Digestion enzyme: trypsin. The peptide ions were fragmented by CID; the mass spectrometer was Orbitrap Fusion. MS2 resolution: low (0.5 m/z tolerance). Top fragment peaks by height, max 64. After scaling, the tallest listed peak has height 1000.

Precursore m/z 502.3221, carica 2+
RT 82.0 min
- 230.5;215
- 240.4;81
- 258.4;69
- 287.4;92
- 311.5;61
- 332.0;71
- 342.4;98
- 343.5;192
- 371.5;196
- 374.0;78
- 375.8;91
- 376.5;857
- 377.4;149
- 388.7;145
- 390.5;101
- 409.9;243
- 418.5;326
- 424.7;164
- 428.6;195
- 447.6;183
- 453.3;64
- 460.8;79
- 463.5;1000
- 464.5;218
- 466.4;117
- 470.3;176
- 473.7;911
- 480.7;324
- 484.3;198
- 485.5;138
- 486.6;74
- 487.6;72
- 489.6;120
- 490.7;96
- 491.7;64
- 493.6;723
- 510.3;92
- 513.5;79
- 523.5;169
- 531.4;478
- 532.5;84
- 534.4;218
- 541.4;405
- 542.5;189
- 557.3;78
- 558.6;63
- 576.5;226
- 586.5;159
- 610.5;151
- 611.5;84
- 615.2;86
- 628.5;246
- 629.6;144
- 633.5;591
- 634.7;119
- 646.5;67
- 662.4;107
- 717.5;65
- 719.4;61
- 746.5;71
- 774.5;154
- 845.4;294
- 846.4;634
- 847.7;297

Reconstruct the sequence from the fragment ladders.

The neutral mass calculated from the precursor m/z 502.3221 and charge 2+ is 1002.630 Da.

With water plus a proton (19.018) as the starting point, the y ladder from the C-terminus reads:
y1 376.5: +357.5 = K(+229.16)
y2 463.5: +87.0 = S
y3 576.5: +113.0 = L/I
y4 633.5: +57.0 = G
y5 746.5: +113.0 = L/I
Between the last y ion and the whole peptide (MH+): 257.1 = perhaps A + W, or C(+57.02) + P, or E + Q, or R + T (order unknown)

b series, N-terminal residue first, counted from a proton (1.007):
b? 258.4: +257.4 = perhaps A + W, or C(+57.02) + P, or E + Q, or R + T (order unknown)
b? 541.4: +283.0 = perhaps P + W (order unknown)
b? 628.5: +87.1 = S
Subtracting water and the last b ion from MH+: 357.1 = K(+229.16)

Together the steps give <257.4>LGLSK[TMT6plex], with each open stretch written as its mass. Each L may be isoleucine.

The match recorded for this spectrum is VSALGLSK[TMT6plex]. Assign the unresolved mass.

- VSA: calculated 257.138, observed 257.4
Its calculated mass is 1002.628 Da, and the precursor gives 1002.630.

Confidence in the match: firm
Ion assignments:
* 258.4 = b3
* 374.0 = y5++
* 376.5 = y1
* 377.4 = y1 M+1
* 463.5 = y2
* 464.5 = y2 M+1
* 493.6 = precursor-H2O++
* 513.5 = a6
* 523.5 = b6-H2O
* 541.4 = b6
* 542.5 = b6 M+1
* 558.6 = y3-H2O
* 576.5 = y3
* 610.5 = b7-H2O
* 628.5 = b7
* 633.5 = y4
* 634.7 = y4 M+1
* 746.5 = y5